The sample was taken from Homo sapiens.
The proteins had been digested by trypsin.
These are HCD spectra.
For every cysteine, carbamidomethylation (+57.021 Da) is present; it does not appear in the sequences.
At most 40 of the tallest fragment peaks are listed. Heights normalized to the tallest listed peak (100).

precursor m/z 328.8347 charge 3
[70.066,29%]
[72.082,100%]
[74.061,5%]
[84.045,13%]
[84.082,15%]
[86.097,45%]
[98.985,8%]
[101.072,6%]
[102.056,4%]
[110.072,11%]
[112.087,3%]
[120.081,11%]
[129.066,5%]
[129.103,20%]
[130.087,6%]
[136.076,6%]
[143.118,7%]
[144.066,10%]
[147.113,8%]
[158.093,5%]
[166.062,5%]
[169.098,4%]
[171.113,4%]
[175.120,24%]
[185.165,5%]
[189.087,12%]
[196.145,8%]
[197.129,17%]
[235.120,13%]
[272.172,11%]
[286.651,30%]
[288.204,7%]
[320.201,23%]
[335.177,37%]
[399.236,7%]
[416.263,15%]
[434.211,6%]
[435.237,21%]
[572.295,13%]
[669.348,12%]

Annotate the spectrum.
70.066 Imm-P, 72.082 Imm-V, 74.061 Imm-T, 110.072 Imm-H, 112.087 Imm-R-NH3, 136.076 Imm-Y, 158.093 y1-NH3, 175.120 y1, 235.120 internal PH, 272.172 y2, 286.651 y4++, 335.177 y5++, 434.211 y7-H2O++, 435.237 y3, 572.295 y4, 669.348 y5

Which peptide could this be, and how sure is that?
VDTPHYPR (99%)

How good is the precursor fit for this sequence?
The mass error is -0.2 ppm, as the calculated m/z is 328.8348.

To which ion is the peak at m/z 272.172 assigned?
m/z 272.172: y2, the last 2 residues (PR), charge 1+.